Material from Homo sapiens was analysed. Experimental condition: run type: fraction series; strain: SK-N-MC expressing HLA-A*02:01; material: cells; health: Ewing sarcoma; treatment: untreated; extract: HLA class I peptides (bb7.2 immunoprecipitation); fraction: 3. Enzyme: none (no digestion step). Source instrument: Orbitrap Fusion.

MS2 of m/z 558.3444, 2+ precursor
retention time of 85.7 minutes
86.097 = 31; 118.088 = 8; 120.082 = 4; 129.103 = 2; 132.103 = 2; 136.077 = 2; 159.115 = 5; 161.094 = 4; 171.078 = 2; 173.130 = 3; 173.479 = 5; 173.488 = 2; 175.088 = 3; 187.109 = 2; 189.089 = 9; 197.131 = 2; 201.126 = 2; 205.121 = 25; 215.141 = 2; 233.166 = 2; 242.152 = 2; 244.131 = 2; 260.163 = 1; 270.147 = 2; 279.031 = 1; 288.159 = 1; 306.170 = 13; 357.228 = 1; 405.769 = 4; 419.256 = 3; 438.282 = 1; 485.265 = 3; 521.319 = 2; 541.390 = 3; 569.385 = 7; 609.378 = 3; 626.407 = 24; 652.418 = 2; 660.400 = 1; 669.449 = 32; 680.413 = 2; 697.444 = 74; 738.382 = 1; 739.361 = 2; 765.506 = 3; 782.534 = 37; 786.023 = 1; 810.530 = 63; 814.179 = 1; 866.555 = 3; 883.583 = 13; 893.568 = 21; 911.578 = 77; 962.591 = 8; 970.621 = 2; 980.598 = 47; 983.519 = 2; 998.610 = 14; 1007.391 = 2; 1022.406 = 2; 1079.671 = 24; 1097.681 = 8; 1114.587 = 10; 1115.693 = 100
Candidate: RLSVLGAITSV
Probability correct: 99%
Modified residues: none; Chemical formula: C49H90N14O15; Calculated monoisotopic mass: 1114.6710 Da; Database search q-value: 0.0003; Protein's organism: Homo sapiens; Neutral mass: 1114.674 Da
Fragment assignments: 118.088 y1, 205.121 y2, 306.170 y3, 419.256 y4, 660.400 y7, 357.228 b3, 569.385 b5, 626.407 b6, 697.444 b7, 810.530 b8, 405.769 b8(2+), 911.578 b9, 998.610 b10, 187.109 y2-H2O, 288.159 y3-H2O, 609.378 b6-NH3, 680.413 b7-NH3, 893.568 b9-H2O, 980.598 b10-H2O, 541.390 a5, 669.449 a7, 782.534 a8, 883.583 a9, 970.621 a10, 1115.693 precursor, 161.094 int. TS-CO, 171.078 int. TS-H2O, 173.130 int. LS-CO, 189.089 int. TS, 197.131 int. IT-H2O, 201.126 int. LS, 215.141 int. IT, 242.152 int. LGA, 86.097 immonium L/I